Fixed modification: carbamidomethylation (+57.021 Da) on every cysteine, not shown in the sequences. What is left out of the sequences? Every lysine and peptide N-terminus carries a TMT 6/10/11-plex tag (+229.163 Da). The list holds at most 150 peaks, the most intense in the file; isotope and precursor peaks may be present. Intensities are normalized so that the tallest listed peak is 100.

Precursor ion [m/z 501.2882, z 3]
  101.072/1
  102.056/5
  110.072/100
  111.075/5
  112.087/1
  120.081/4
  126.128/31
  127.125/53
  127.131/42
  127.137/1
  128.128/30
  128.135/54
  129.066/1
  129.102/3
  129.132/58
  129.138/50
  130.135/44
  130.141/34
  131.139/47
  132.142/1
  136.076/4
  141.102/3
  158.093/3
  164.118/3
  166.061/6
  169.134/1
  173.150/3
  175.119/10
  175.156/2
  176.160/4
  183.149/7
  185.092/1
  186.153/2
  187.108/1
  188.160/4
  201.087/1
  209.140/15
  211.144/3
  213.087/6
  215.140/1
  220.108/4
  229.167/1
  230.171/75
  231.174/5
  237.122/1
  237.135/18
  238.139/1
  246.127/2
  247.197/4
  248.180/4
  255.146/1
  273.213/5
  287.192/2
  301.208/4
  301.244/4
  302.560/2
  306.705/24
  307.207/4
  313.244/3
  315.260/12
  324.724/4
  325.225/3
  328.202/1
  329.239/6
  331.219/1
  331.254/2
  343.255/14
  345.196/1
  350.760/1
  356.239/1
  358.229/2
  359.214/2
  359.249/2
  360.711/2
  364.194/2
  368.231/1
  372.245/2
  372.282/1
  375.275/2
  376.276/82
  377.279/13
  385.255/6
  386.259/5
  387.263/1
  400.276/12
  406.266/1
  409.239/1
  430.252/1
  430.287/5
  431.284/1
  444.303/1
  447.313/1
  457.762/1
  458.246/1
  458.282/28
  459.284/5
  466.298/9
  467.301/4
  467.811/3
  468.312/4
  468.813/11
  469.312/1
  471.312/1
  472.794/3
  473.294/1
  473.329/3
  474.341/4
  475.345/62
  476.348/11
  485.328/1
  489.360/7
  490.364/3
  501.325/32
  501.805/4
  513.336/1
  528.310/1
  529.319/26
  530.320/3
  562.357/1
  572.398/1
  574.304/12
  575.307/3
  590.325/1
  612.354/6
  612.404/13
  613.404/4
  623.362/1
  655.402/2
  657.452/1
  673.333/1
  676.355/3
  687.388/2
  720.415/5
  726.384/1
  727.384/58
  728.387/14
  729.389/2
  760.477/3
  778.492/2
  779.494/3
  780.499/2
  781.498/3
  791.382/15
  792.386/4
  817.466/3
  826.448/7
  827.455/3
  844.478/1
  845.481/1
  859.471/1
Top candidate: IDAM[+15.9949]DVHVK - 0.99
Calculated monoisotopic mass: 1500.8376 Da
Share of listed intensity explained: 77%
Backbone bonds with an ion: 8 of 8
Neutral mass: 1500.843 Da
Labelled peaks: 110.07 [Imm-H]; 111.08 [Imm-H isotope]; 126.13 [reporter]; 127.13 [reporter]; 127.13 [reporter]; 127.14 [reporter]; 128.13 [reporter]; 128.14 [reporter]; 129.13 [reporter]; 129.14 [reporter]; 130.14 [reporter]; 130.14 [reporter]; 131.14 [reporter]; 132.14 [reporter isotope]; 209.14 [int. VH-28]; 230.17 [cleaved tag]; 231.17 [cleaved tag isotope]; 237.14 [int. VH]; 238.14 [int. VH isotope]; 306.71 [y3(2+)]; 307.21 [y3(2+) isotope]; 315.26 [a1]; 343.26 [b1]; 356.24 [y4(2+)]; 359.25 [y1-17]; 376.28 [y1]; 377.28 [y1 isotope]; 430.29 [a2]; 458.28 [b2]; 459.28 [b2 isotope]; 475.35 [y2]; 476.35 [y2 isotope]; 529.32 [b3]; 530.32 [b3 isotope]; 612.35 [b4-64]; 612.40 [y3]; 613.40 [y3 isotope]; 676.36 [b4]; 727.38 [b5-64]; 728.39 [b5-64 isotope]; 729.39 [b5-64 2nd isotope]; 791.38 [b5]; 792.39 [b5 isotope]; 826.45 [b6-64]; 827.46 [b6-64 isotope]

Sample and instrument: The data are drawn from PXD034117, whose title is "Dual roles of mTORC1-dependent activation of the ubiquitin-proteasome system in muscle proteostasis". Material from Mus musculus was analysed. Conditions of this sample: material: skeletal muscle. Protease used: trypsin. The instrument was Q Exactive HF.